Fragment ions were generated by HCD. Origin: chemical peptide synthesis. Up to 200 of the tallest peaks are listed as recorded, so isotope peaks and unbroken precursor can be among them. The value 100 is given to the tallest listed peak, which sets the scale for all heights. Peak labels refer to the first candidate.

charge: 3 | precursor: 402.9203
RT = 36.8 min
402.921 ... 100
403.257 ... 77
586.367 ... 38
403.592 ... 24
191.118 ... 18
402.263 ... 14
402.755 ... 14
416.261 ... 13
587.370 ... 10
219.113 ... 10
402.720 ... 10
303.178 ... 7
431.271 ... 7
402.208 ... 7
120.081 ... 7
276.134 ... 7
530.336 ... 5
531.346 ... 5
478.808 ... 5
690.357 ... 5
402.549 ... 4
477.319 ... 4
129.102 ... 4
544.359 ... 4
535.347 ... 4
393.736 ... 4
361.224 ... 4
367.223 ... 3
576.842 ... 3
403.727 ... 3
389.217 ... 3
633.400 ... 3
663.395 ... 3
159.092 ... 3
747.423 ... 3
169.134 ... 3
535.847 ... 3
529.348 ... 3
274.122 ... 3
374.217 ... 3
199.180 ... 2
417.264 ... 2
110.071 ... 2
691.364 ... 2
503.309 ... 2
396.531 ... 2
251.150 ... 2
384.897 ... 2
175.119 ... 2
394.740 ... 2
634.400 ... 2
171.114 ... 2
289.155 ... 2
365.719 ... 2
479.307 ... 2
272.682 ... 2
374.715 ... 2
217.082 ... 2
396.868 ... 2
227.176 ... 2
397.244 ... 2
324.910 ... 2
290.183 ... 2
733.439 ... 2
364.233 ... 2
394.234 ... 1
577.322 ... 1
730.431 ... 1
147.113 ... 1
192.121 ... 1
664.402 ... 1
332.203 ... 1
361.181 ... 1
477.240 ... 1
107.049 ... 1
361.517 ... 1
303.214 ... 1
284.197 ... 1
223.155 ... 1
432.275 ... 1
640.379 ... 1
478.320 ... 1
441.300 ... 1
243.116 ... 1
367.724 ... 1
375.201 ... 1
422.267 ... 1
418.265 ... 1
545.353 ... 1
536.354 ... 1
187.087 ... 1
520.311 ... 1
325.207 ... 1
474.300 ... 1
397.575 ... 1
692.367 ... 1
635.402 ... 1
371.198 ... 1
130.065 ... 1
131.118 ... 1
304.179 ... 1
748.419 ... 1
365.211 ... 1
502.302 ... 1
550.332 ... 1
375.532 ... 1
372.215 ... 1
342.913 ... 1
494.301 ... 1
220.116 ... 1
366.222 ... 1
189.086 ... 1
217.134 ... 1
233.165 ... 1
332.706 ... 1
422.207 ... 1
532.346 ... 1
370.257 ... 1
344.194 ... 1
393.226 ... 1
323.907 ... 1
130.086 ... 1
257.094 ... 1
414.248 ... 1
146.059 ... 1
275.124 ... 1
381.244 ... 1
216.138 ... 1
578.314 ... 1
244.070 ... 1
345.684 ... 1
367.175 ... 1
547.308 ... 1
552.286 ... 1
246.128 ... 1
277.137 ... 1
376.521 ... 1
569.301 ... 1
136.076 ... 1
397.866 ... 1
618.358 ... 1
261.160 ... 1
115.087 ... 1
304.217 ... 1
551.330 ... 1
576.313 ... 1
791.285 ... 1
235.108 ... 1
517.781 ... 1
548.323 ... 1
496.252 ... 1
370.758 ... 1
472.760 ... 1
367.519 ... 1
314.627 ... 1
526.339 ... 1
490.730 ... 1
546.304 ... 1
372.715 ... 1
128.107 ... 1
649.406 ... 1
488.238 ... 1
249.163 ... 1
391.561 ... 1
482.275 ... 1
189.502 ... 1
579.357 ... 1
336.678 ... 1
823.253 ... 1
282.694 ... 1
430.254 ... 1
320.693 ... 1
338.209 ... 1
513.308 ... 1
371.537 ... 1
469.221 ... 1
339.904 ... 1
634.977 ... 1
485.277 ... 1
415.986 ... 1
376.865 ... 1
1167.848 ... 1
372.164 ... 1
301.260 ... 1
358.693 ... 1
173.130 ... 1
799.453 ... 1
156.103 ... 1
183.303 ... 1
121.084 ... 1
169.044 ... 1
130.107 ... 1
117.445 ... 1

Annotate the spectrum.
parent+++	402.921
parent+++ M+1	403.257
parent+++ M+2	403.592
y3+	431.271
y7++	478.808
b4+	477.319
y4+	544.359
y8++	535.347
b5+	663.395
W immonium	159.092
y8++ M+1	535.847
H immonium	110.071
b2+	251.150
y1+	175.119
y5++	365.719
y7++ M+1	479.307
y4++	272.682
parent-NH3+++	397.244
b3+	364.233
y5+	730.431
b5+ M+1	664.402
b5++	332.203
y2+	303.214
a2+	223.155
y3+ M+1	432.275
b4+ M+1	478.320
y6++	422.267
y8++ M+2	536.354
parent-NH3+++ M+1	397.575
a5+	635.402
y5++ M+1	366.222
b5++ M+1	332.706
y3-NH3+	414.248
y3++	216.138
y2+ M+1	304.217

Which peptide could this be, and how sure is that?
HLLLWLQKR, 99%

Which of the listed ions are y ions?
y1, y2, y3, y4, y5, y6, y7 and y8.